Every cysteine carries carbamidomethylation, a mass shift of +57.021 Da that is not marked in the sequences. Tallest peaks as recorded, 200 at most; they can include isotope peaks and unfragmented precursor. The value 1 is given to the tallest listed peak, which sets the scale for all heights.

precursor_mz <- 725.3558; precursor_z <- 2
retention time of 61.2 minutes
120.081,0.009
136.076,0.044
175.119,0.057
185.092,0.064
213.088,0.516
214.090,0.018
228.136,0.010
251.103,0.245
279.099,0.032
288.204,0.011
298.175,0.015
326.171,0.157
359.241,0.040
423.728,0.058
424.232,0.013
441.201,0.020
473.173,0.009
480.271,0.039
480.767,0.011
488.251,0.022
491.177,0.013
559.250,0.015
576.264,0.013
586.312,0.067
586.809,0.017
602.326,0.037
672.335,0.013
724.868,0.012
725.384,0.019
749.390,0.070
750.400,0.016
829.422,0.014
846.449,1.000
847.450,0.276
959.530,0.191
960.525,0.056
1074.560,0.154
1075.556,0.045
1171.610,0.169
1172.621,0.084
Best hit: DYPDLPFNEAIR (99%)
Backbone bonds with an ion: 9 of 11 | Source protein: Cysteine--tRNA ligase (cysS, Q57E65) | Species: Brucella abortus | Order not shown by the fragments: D1-Y2, N8-E9
Explained peaks:
ion	m/z
F immonium	120.081
Y immonium	136.076
y1	175.119
internal-PD-28	185.092
internal-PD	213.088
internal-PD+i	214.090
a2	251.103
b2	279.099
y2	288.204
internal-PDL	326.171
y3	359.241
y7^2	423.728
y7^2+i	424.232
b4-18	473.173
y8^2	480.271
y8^2+i	480.767
b4	491.177
internal-PFNEA	559.250
y10^2	586.312
y10^2+i	586.809
y5	602.326
internal-PFNEAI	672.335
y6	749.390
y6+i	750.400
y7-17	829.422
y7	846.449
y7+i	847.450
y8	959.530
y8+i	960.525
y9	1074.560
y9+i	1075.556
y10	1171.610
y10+i	1172.621

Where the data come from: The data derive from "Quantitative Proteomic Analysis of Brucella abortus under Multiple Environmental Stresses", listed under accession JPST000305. The sample analysed here came from Brucella abortus. Sample details: strain: 104-M; material: cells. The protease here was trypsin. Acquisition was done on Q Exactive.